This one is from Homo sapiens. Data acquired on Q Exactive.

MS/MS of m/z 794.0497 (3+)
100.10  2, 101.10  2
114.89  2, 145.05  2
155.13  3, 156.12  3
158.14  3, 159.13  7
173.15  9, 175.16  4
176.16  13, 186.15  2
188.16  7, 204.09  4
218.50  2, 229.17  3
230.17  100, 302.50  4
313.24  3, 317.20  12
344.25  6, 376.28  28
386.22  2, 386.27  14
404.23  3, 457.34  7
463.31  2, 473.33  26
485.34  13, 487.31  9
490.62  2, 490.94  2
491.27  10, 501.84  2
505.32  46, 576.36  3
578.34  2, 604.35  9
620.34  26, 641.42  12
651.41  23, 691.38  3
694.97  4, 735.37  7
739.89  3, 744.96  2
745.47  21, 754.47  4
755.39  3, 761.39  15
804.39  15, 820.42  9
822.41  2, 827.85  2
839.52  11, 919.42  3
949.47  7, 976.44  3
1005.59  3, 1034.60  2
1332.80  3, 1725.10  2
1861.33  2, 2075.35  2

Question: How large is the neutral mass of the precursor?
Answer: 2379.127 Da, found by subtracting 1.00728 from the m/z and multiplying the difference by 3.

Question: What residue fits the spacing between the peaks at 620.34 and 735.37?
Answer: The peaks are 115.03 apart, matching aspartate (D) with residue mass 115.03.

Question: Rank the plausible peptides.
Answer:
#1 [+229.1629]-SSSISEEK[+229.1629]GDS[+79.9663]DDEK[+229.1629]	confident, 99%

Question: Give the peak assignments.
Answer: 230.17: whole tag, 505.32: y2, 376.28: y1, 620.34: y3, 804.39: y5-H3PO4, 761.39: precursor-H3PO4+++, 317.20: b1, 491.27: b3, 604.35: b4, 820.42: b6, 487.31: y2-H2O, 949.47: b7, 735.37: y4, 691.38: b5, 576.36: a4, 404.23: b2, 739.89: b10++, 919.42: y6-H3PO4, 976.44: y7-H3PO4, 386.22: b2-H2O

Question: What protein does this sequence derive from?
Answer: Apoptotic chromatin condensation inducer in the nucleus (ACIN1, Q9UKV3), residues 206 to 220.

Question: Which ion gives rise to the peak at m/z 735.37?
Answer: The identity of the m/z 735.37 peak is y4: the last 4 residues (DDEK), charge 1+.